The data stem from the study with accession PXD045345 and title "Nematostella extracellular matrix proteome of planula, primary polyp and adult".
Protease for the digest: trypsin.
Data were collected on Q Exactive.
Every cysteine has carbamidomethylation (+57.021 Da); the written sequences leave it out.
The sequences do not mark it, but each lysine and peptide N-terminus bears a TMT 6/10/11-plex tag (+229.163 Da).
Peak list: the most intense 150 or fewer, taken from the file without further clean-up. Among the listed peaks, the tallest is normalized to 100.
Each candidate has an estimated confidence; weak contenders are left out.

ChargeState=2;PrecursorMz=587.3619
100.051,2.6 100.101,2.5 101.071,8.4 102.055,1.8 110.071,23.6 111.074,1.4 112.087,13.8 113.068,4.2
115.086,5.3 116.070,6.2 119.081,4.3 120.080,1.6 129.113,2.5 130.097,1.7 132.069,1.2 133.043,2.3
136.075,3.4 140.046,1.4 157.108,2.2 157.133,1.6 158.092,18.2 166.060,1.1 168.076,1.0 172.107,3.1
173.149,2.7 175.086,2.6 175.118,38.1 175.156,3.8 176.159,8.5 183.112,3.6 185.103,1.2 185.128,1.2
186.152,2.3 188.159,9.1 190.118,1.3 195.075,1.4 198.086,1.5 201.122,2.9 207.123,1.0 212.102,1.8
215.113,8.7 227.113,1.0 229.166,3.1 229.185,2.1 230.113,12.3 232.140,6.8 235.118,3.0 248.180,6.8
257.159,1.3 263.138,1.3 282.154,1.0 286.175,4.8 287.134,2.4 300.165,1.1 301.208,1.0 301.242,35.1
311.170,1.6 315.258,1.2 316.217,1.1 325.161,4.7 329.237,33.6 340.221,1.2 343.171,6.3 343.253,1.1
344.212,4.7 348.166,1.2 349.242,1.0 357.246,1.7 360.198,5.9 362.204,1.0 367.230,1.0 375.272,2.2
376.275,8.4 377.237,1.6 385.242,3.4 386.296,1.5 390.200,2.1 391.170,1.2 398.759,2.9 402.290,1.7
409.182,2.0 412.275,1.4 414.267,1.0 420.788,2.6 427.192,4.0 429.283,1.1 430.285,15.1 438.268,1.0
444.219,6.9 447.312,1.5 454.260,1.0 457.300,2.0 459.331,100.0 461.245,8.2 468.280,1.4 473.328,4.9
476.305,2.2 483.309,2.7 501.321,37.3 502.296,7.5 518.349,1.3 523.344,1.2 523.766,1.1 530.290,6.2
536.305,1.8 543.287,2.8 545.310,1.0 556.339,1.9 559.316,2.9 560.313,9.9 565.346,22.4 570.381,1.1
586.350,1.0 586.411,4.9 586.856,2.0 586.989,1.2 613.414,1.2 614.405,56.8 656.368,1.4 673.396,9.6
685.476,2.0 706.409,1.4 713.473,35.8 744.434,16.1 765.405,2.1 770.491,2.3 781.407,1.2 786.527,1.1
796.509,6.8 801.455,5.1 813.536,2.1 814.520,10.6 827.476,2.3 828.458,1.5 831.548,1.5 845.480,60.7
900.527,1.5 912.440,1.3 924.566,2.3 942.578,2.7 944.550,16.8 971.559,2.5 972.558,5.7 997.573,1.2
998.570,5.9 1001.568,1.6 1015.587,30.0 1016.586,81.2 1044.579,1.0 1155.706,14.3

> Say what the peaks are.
{"101.071": "immonium Q", "112.087": "immonium R-NH3", "129.113": "immonium R", "157.108": "y(1)-H2O", "157.133": "int. AI-CO", "158.092": "y(1)-NH3", "175.118": "y(1)", "183.112": "int. VT-H2O", "185.128": "int. AI", "201.122": "int. VT", "212.102": "int. TQ-H2O", "215.113": "y(2)-NH3", "230.113": "int. TQ", "232.140": "y(2)", "286.175": "int. TAI", "287.134": "int. TQG", "301.242": "a(1)", "329.237": "b(1)", "343.171": "y(3)-NH3", "360.198": "y(3)", "385.242": "int. TAIV", "402.290": "a(2)", "412.275": "b(2)-H2O", "430.285": "b(2)", "444.219": "y(4)-NH3", "461.245": "y(4)", "473.328": "a(3)", "483.309": "b(3)-H2O", "501.321": "b(3)", "543.287": "y(5)-NH3", "560.313": "y(5)", "586.411": "a(4)", "614.405": "b(4)", "656.368": "y(6)-NH3", "673.396": "y(6)", "685.476": "a(5)", "713.473": "b(5)", "744.434": "y(7)", "786.527": "a(6)", "796.509": "b(6)-H2O", "814.520": "b(6)", "827.476": "y(8)-H2O", "828.458": "y(8)-NH3", "845.480": "y(8)", "924.566": "b(7)-H2O", "942.578": "b(7)"}

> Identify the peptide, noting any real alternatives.
VTAIVTQGR 0.99

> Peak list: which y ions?
y1, y2, y3, y4, y5, y6, y7 and y8.

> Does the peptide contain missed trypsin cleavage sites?
Zero missed sites.

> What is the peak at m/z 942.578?
At m/z 942.578 the ion is b(7), which denotes the first 7 residues (VTAIVTQ), charge 1+.